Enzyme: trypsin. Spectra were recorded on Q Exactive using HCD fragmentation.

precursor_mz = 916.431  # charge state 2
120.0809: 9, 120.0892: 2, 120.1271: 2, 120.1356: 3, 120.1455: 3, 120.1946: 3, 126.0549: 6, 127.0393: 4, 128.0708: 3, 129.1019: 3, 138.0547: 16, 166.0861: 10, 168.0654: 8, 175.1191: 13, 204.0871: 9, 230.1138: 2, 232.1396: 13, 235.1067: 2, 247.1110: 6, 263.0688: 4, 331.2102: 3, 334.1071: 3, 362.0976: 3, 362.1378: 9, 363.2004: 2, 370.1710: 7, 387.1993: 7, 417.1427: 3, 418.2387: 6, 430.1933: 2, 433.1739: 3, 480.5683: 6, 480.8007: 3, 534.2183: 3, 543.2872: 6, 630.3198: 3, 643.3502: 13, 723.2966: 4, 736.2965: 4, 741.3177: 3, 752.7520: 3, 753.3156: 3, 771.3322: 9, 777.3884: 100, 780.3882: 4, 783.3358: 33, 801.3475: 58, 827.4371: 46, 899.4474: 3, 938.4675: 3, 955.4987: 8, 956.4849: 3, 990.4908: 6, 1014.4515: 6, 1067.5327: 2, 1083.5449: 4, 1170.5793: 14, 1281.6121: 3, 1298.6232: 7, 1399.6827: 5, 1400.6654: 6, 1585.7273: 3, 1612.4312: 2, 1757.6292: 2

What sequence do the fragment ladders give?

The precursor sits at m/z 916.431 with charge 2+, so the neutral mass is 1830.847 Da.

y ladder (C-terminus first), start = water + proton (19.018):
y1 175.1191: +156.1013 = R
y2 232.1396: +57.0205 = G
y3 331.2102: +99.0706 = V
y4 418.2387: +87.0285 = S
y6 643.3502: +225.1115 = a gap consistent with P + Q
y8 827.4371: +184.0869 = a gap consistent with P + S
y9 955.4987: +128.0616 = Q
y10 1083.5449: +128.0462 = Q
y11 1170.5793: +87.0344 = S
y12 1298.6232: +128.0439 = Q
y13 1399.6827: +101.0595 = T
y15 1585.7273: +186.0446 = a gap consistent with A + D, or E + G
Delta mass, final y ion to intact peptide (MH+): 246.13 = a gap consistent with F + V

b ladder as read from the N-terminus, with a proton (1.007) as the base:
b2 247.1110: +246.1037 = a gap consistent with M(+15.99) + V
b3 362.1378: +115.0268 = D
b4 433.1739: +71.0361 = A
b5 534.2183: +101.0444 = T

What the steps support is <246.1037>DATQSQQ<184.0869><225.1115>SVGR; they leave the rest open.

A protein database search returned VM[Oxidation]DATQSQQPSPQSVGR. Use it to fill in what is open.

- VM[Oxidation]: calculated 246.104, observed 246.1037
- PS: calculated 184.085, observed 184.0869
- PQ: calculated 225.111, observed 225.1115
Whole peptide: calculated 1830.853 Da, measured 1830.847.

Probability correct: 99%
Peak identities: 175.1191 -> y(1) | 232.1396 -> y(2) | 331.2102 -> y(3) | 418.2387 -> y(4) | 643.3502 -> y(6) | 827.4371 -> y(8) | 955.4987 -> y(9) | 1083.5449 -> y(10) | 1170.5793 -> y(11) | 1298.6232 -> y(12) | 1399.6827 -> y(13) | 1585.7273 -> y(15) | 247.1110 -> b(2) | 362.1378 -> b(3) | 433.1739 -> b(4) | 534.2183 -> b(5) | 938.4675 -> y(9)-17 | 1281.6121 -> y(12)-17 | 334.1071 -> internal M[Oxidation]DA